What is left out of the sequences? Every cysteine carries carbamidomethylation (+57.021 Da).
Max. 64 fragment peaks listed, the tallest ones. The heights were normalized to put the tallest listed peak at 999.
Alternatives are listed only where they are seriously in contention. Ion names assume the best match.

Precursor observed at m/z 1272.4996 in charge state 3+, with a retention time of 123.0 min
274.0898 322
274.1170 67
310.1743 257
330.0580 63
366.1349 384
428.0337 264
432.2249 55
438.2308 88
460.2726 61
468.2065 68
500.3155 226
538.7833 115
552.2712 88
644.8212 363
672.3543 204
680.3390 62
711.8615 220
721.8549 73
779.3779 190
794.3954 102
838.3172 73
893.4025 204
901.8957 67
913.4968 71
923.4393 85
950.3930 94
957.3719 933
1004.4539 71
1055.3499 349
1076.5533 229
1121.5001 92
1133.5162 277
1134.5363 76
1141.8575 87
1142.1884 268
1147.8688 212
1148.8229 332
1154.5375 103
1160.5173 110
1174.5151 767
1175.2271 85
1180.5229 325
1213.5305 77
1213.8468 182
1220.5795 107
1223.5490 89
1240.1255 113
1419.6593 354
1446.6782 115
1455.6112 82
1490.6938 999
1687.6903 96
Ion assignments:
y2: 310.1743
y4: 438.2308
y5: 552.2712
y7: 794.3954
y8: 923.4393
y12: 1455.6112
b3: 460.2726
b5: 672.3543
b7: 913.4968
b8: 1076.5533
b8 2+: 538.7833
b10 2+: 644.8212
b11 2+: 680.3390
b15 2+: 950.3930
y10-H3PO4: 1121.5001
y11-H3PO4: 1220.5795
b12-H3PO4 2+: 721.8549
b13-H3PO4 2+: 779.3779
ID: FRRPDIQYPDAT[Phospho]DEDIT[Phospho]S[Phospho]HVES[Phospho]EELNGAYK
Conf.: very strong
Modifications: phosphorylation on T12, phosphorylation on T17, phosphorylation on S18 and phosphorylation on S22
Mass error: -2.9 ppm
Explained intensity: 23%
Cleavages seen: 13 of 29
From protein: Osteopontin isoform a (SPP1, F7F5M6)
Residues: 174-203
Taxon: Macaca mulatta
Neutral mass: 3814.477 Da

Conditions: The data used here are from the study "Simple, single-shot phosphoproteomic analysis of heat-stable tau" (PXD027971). The study's record names Macaca mulatta and Rattus norvegicus. Digestion protease: trypsin. Instrument of acquisition: Q Exactive.